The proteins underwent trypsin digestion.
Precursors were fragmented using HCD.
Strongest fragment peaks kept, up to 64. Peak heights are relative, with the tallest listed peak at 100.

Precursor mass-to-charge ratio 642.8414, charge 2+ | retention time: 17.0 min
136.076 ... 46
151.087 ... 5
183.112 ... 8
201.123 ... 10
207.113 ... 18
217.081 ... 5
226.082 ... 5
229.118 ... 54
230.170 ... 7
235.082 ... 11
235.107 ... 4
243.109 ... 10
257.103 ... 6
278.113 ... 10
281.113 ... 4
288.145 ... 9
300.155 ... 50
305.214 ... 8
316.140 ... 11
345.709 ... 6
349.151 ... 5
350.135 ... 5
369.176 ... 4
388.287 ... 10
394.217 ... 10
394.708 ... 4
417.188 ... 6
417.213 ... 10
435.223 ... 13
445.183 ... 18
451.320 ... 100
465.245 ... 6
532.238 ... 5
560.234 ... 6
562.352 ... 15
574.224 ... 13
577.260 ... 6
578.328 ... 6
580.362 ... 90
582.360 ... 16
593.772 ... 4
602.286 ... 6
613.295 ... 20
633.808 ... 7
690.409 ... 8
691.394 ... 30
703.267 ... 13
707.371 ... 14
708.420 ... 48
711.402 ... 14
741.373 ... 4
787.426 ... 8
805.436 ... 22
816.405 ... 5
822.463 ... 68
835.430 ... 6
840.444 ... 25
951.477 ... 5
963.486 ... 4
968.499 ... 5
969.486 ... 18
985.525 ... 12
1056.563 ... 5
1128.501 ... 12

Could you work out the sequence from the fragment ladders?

With m/z 642.8414 and charge 2+, the precursor has a neutral mass of 1283.668 Da.

y ladder, starting at 19.018 for water plus a proton, read from the C-terminus:
y1 451.320: +432.302 = K(+304.21)
y2 580.362: +129.042 = E
y3 708.420: +128.058 = Q
y4 822.463: +114.043 = N
y5 985.525: +163.062 = Y
y6 1056.563: +71.038 = A
MH+ exceeds the last y ion by 228.11, corresponding to a gap that fits D + L/I, or E + V, or M + P (order open)

b series from the N-terminal end, starting value H+ (1.007):
b2 229.118: +228.111 = a gap that fits D + L/I, or E + V, or M + P (order open)
b3 300.155: +71.037 = A
b5 577.260: +277.105 = a gap that fits N + Y (order open)
How far from the last b ion to MH+ minus water? 689.40 = a gap (residues unknown)

Sequence with mass gaps: [228.111]AYNQEK[+304.2071].

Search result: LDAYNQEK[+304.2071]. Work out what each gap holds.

LD accounts for the 228.111 gap (calc. 228.111).
Peptide mass: 1283.668 Da (calculated).

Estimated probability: 0.99
Marked peaks: y1+ = 451.320; y2+ = 580.362; y4+ = 822.463; b2+ = 229.118; b3+ = 300.155; y3+ = 708.420; Imm-Y = 136.076; y3-NH3+ = 691.394; y4-NH3+ = 805.436; int AY-CO = 207.113; y2-H2O+ = 562.352; y5+ = 985.525; int NQ = 243.109; int YN = 278.113; a2+ = 201.123; whole tag = 305.214; y3-H2O+ = 690.409; b5+ = 577.260; b5-NH3+ = 560.234; int AYN = 349.151; int DAY = 350.135; y5-NH3+ = 968.499; y6+ = 1056.563; int AY = 235.107